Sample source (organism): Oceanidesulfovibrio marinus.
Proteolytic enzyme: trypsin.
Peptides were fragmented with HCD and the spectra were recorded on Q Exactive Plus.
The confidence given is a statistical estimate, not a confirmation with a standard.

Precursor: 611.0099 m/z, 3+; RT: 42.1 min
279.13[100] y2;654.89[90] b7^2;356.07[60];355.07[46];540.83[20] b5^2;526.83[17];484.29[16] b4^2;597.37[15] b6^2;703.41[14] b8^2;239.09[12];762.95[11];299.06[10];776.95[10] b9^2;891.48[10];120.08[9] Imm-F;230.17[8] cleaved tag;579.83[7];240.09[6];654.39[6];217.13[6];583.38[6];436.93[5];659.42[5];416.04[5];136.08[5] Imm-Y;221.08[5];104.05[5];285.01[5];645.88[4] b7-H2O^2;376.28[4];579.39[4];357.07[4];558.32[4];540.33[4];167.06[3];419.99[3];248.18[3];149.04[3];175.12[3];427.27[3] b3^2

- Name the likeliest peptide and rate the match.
  #1 (tmt)-HK(tmt)ENILDPFPY: 99%

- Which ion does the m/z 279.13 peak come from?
  mz=279.13; ion=y2; description=the last 2 residues (PY), charge 1+

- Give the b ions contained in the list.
  b3, b4, b5, b6, b7, b8 and b9.

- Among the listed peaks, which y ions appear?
  y2.